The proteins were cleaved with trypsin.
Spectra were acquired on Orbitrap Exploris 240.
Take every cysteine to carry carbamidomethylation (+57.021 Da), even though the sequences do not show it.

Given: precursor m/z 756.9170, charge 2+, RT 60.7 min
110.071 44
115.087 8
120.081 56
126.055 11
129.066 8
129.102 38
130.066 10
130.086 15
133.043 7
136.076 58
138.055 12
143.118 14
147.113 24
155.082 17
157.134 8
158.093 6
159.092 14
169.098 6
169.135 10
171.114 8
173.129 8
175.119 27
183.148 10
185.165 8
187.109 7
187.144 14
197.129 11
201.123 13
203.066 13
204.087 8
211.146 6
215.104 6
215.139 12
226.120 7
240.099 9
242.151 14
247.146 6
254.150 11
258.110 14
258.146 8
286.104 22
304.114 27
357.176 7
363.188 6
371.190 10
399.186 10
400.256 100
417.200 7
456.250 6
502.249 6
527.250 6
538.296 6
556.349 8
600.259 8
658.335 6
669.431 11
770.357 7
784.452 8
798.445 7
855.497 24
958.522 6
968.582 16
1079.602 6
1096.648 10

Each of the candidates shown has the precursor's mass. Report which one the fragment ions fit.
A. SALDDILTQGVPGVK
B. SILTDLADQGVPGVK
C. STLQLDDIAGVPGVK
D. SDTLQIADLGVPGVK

(D)
b and y ions matched in the spectrum: 3 for A, 4 for B, 5 for C and 12 for D.

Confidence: 0.99
Peak identities:
y(4): 400.256
y(1)-18: 129.102
b(3): 304.114
y(9): 855.497
y(1): 147.113
b(3)-18: 286.104
y(10): 968.582
y(1)-17: 130.086
b(2): 203.066
y(7): 669.431
int GVP: 254.150
b(4)-18: 399.186
y(11): 1096.648
y(6): 556.349
y(8): 784.452
int ADLG: 357.176
b(4): 417.200
y(11)-17: 1079.602
b(5)-18: 527.250
b(6): 658.335